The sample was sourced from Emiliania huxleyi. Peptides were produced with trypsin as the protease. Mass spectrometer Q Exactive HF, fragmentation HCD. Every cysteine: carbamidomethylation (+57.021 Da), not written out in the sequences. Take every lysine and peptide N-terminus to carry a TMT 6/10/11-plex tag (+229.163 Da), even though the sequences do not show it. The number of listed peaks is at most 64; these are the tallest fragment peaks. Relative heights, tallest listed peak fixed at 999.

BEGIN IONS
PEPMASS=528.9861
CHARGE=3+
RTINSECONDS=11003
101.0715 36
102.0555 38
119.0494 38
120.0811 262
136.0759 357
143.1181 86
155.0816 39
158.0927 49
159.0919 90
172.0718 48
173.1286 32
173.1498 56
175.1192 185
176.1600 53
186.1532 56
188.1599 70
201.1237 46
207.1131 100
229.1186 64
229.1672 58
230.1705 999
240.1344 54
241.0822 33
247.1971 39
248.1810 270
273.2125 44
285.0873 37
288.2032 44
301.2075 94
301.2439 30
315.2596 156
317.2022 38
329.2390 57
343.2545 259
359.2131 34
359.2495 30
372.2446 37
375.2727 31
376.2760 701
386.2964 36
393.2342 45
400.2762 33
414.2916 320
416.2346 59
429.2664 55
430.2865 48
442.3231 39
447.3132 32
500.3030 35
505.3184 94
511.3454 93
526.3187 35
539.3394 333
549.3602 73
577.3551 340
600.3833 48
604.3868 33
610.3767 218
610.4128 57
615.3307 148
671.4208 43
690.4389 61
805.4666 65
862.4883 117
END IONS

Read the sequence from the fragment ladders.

Precursor m/z = 528.9861, charge = 3+, neutral mass = 1583.936 Da.

y ladder, read from the C-terminal end, beginning with water plus a proton (19.018):
y1 376.2760: +357.2582 = K(+229.16)
y2 539.3394: +163.0634 = Y
y3 610.3767: +71.0373 = A
The whole peptide (MH+) lies 974.57 above the last y ion, matching residues left unassigned

Reading the b ions from the N-terminus, with a proton (1.007) as the start:
b1 343.2545: +342.2472 = L/I with the terminal +229.16
b2 414.2916: +71.0371 = A
b3 577.3551: +163.0635 = Y
b4 690.4389: +113.0838 = L/I
b5 805.4666: +115.0277 = D
b6 862.4883: +57.0217 = G

Joining the ladders at b 862.4883 and y 610.3767: 113.09 = L/I

This spectrum was matched to IAYLDGIAYK, which has a computed mass of 1583.933 Da. Telling L from I takes more than these masses.

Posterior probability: 99%
Explained peaks: 136.08 imm Y; 201.12 int(LD-CO); 229.12 int(LD); 230.17 whole tag; 315.26 a1; 343.25 b1; 359.25 y1-NH3; 376.28 y1; 386.30 a2; 414.29 b2; 539.34 y2; 549.36 a3; 577.36 b3; 610.38 y3; 690.44 b4; 805.47 b5; 862.49 b6